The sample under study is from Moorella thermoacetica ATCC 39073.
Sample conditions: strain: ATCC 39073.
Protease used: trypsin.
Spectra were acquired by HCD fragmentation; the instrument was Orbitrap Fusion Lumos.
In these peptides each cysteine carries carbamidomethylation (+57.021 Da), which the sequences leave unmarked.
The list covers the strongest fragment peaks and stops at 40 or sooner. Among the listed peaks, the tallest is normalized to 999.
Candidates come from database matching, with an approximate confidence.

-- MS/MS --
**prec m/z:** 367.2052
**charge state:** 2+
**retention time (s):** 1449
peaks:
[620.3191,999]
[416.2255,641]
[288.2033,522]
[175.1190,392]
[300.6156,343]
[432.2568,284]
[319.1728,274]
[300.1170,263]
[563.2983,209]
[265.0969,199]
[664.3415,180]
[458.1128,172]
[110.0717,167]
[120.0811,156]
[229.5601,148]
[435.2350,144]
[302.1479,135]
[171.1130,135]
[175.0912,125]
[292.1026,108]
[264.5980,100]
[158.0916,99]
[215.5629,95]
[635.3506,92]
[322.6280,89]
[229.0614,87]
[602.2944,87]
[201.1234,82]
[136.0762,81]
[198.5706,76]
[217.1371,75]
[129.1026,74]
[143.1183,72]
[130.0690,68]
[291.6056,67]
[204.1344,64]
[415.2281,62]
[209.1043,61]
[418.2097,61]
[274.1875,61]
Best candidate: IGMIGSR - confident, 99%
Calculated mass: 732.3952 Da; Precursor error: +0.8 ppm; Explained intensity: 35%; Neutral mass: 732.396 Da; Stretches of unproven order: G5-S6
Explained peaks:
y1	175.1190
y3	319.1728
y4	432.2568
y5	563.2983
y6	620.3191
b2	171.1130
y1-NH3	158.0916
y4-NH3	415.2281
a2	143.1183